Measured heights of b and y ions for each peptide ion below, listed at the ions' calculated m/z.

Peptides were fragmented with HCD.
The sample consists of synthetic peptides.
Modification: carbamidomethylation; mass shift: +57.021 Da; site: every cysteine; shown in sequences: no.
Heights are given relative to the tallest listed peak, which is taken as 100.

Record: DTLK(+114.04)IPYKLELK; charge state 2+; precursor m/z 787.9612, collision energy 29
147.1128/8% = y1
217.0819/5% = b2
260.1969/13% = y2
330.1660/3% = b3
502.3235/8% = y4
572.3038/17% = b4
623.3819/12% = y9(2+)
630.4185/4% = y5
658.3665/1% = b10(2+)
679.9240/14% = y10(2+)
685.3879/13% = b5
730.4478/7% = y11(2+)
793.4818/3% = y6
890.5346/100% = y7
1003.6187/36% = y8
1186.6830/2% = b9
1245.7566/10% = y9
1315.7256/7% = b10
1428.8097/3% = b11

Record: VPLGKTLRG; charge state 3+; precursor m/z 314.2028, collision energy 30
197.1284/2% = b2
232.1404/5% = y2
287.6872/5% = y5(2+)
316.1979/16% = y6(2+)
345.2245/17% = y3
372.7400/25% = y7(2+)
421.2664/16% = y8(2+)
446.2722/37% = y4
574.3671/11% = y5
631.3886/100% = y6
744.4727/39% = y7

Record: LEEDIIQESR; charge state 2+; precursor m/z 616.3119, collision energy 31
175.1190/29% = y1
243.1339/51% = b2
262.1510/16% = y2
372.1765/6% = b3
391.1936/14% = y3
487.2035/19% = b4
519.2521/39% = y4
559.7698/3% = y9(2+)
600.2875/15% = b5
632.3362/65% = y5
713.3716/9% = b6
745.4203/27% = y6
841.4302/7% = b7
860.4472/46% = y7
989.4898/100% = y8
1118.5323/17% = y9

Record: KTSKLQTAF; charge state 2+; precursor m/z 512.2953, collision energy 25
166.0863/28% = y1
230.1499/9% = b2
237.1234/19% = y2
317.1819/6% = b3
338.1711/8% = y3
343.7134/4% = b6(2+)
394.2372/16% = b7(2+)
429.7558/100% = b8(2+)
445.2769/6% = b4
466.2296/7% = y4
558.3610/9% = b5
579.3137/15% = y5
686.4196/27% = b6
707.4086/7% = y6
787.4672/15% = b7
794.4407/41% = y7
858.5043/21% = b8
895.4883/89% = y8

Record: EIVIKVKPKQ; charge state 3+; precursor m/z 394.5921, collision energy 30
147.0764/44% = y1
186.6157/5% = y3(2+)
243.1339/6% = b2
250.6632/2% = y4(2+)
275.1714/9% = y2
300.1974/2% = y5(2+)
342.2024/2% = b3
364.2449/100% = y6(2+)
372.2242/86% = y3
420.7869/95% = y7(2+)
470.3211/96% = y8(2+)
500.3191/31% = y4
518.3499/14% = b9(2+)
526.8632/5% = y9(2+)
599.3875/63% = y5
727.4825/65% = y6
840.5665/6% = y7

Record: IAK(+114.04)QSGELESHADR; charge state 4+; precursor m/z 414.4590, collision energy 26
175.1190/24% = y1
185.1284/25% = b2
214.1368/5% = b3(2+)
249.6246/10% = y4(2+)
276.4717/4% = y7(3+)
278.1661/8% = b4(2+)
290.1459/5% = y2
293.1406/35% = y5(2+)
321.6821/3% = b5(2+)
350.1928/2% = b6(2+)
357.6619/17% = y6(2+)
361.1830/23% = y3
367.5038/7% = y10(3+)
414.2039/81% = y7(2+)
427.2664/10% = b3
478.7253/23% = y8(2+)
490.9026/65% = y12(3+)
494.2391/2% = b13(3+)
498.2419/30% = y4
507.2360/80% = y9(2+)
514.5816/96% = y13(3+)
550.7520/100% = y10(2+)
555.3250/4% = b4
585.2739/47% = y5
614.7812/37% = y11(2+)
642.3569/3% = b5
699.3784/3% = b6
714.3165/32% = y6
827.4006/12% = y7
828.4210/7% = b7
956.4432/2% = y8
1013.4647/2% = y9
1100.4967/2% = y10

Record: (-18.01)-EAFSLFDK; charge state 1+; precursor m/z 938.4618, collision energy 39
147.1128/53% = y1
262.1397/65% = y2
330.1448/36% = b3
409.2082/71% = y3
417.1768/100% = b4
522.2922/21% = y4
530.2609/8% = b5
609.3243/21% = y5

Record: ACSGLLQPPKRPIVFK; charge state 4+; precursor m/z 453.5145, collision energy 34
147.1128/15% = y1
197.1284/1% = y3(2+)
232.0750/13% = b2
294.1812/16% = y2
361.2342/5% = y9(3+)
393.2496/2% = y3
444.2949/1% = y7(2+)
479.3098/3% = y12(3+)
489.2126/6% = b5
492.8213/21% = y8(2+)
498.3169/2% = y13(3+)
541.3477/100% = y9(2+)
602.2966/2% = b6
603.3865/2% = y5
605.3770/5% = y10(2+)
661.9190/12% = y11(2+)
718.4610/3% = y12(2+)
746.9717/5% = y13(2+)
759.4875/2% = y6
790.4878/2% = y14(2+)
887.5825/2% = y7
984.6353/17% = y8
1081.6881/20% = y9

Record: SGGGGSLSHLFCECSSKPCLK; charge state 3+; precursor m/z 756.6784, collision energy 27
145.0608/42% = b2
147.1128/33% = y1
202.0822/22% = b3
259.1037/12% = b4
260.1969/11% = y2
490.2386/36% = y8(2+)
517.2803/63% = y4
634.7752/28% = y10(2+)
645.2826/9% = b13(2+)
645.3752/14% = y5
708.3094/32% = y11(2+)
732.4073/29% = y6
740.3322/14% = b9
764.8515/24% = y12(2+)
819.4393/32% = y7
833.3809/46% = y13(2+)
853.4163/26% = b10
876.8970/100% = y14(2+)
933.4390/36% = y15(2+)
976.9550/33% = y16(2+)
979.4700/25% = y8
1000.4847/9% = b11
1004.9191/12% = b19(2+)
1005.4657/54% = y17(2+)
1033.9764/24% = y18(2+)
1062.4872/55% = y19(2+)
1090.9979/26% = y20(2+)
1108.5126/18% = y9
1160.5153/11% = b12
1268.5432/9% = y10
1289.5579/17% = b13

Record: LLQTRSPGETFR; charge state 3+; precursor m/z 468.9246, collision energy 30
175.1190/3% = y1
227.1754/6% = b2
353.6796/1% = y6(2+)
423.2350/4% = y3
475.2462/2% = y8(2+)
525.7700/19% = y9(2+)
589.7993/100% = y10(2+)
609.2991/2% = y5
646.3413/35% = y11(2+)
706.3519/4% = y6
793.3839/2% = y7

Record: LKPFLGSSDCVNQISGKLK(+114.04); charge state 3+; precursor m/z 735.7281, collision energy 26
242.1863/36% = b2
261.1557/5% = y1
486.3075/4% = b4
501.2906/10% = y8(2+)
553.2710/3% = b10(2+)
559.3562/21% = y4
599.3915/5% = b5
602.8052/3% = b11(2+)
646.3882/100% = y5
659.8267/7% = b12(2+)
723.8559/24% = b13(2+)
759.4723/48% = y6
780.3979/5% = b14(2+)
803.8963/10% = y14(2+)
852.4247/3% = b16(2+)
860.4384/11% = y15(2+)
887.5309/17% = y7
933.9725/5% = y16(2+)
945.5040/7% = b9
982.4989/100% = y17(2+)
1001.5738/35% = y8
1105.5347/13% = b10
1204.6030/14% = b11
1318.6460/10% = b12
1446.7046/5% = b13

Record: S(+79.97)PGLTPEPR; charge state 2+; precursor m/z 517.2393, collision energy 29
175.1190/10% = y1
249.6372/6% = y4(2+)
265.0584/15% = b2
272.1717/50% = y2
300.1610/2% = y5(2+)
322.0799/13% = b3
433.7402/23% = y8(2+)
435.1639/3% = b4
498.2671/76% = y4
599.3148/74% = y5
712.3988/100% = y6
769.4203/28% = y7

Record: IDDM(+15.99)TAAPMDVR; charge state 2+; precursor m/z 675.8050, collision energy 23
175.1190/5% = y1
229.1183/5% = b2
274.1874/24% = y2
344.1452/7% = b3
389.2143/4% = y3
491.1806/12% = b4
504.2361/4% = y9(2+)
520.2548/2% = y4
561.7495/13% = y10(2+)
592.2283/8% = b5
617.3076/100% = y5
619.2630/6% = y11(2+)
663.2654/17% = b6
688.3447/59% = y6
734.3026/29% = b7
759.3818/34% = y7
860.4294/23% = y8
962.3958/1% = b9
1007.4648/4% = y9
1077.4227/4% = b10
1122.4918/6% = y10
1176.4911/1% = b11
1237.5188/5% = y11

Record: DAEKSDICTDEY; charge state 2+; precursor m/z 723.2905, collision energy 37
182.0812/100% = y1
187.0713/48% = b2
311.1237/5% = y2
316.1139/22% = b3
323.6376/3% = b6(2+)
380.1796/2% = b7(2+)
527.1984/1% = y4
531.2409/26% = b5
646.2679/97% = b6
759.3519/48% = b7
919.3826/7% = b8
1020.4302/2% = b9
1135.4572/11% = b10